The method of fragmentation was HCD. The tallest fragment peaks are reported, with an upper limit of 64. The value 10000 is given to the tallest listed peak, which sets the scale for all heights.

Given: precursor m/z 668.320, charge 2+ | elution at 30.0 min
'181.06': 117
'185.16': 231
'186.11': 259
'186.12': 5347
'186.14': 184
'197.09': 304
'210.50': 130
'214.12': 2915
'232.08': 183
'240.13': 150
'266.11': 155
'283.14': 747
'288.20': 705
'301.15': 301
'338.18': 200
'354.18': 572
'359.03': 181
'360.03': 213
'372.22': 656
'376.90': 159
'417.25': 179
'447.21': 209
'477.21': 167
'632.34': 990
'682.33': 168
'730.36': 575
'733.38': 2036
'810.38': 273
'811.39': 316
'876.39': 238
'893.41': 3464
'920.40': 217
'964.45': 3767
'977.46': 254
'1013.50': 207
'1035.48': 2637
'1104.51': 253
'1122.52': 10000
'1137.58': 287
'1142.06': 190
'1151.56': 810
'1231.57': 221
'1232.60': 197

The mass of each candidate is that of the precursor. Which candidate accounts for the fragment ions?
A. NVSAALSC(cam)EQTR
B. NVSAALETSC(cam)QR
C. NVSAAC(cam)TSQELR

Best fit: C
Totals of matched b and y ions: 7 for A, 7 for B and 11 for C.

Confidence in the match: high, 99%
Interpreted peaks:
- 1122.52: y10
- 186.12: a2
- 964.45: y8
- 893.41: y7
- 214.12: b2
- 1035.48: y9
- 733.38: y6
- 632.34: y5
- 283.14: b3-H2O
- 288.20: y2
- 354.18: b4-H2O
- 197.09: b2-NH3
- 301.15: b3
- 1104.51: y10-H2O
- 876.39: y7-NH3
- 447.21: y7++
- 232.08: internal AC(cam)
- 417.25: y3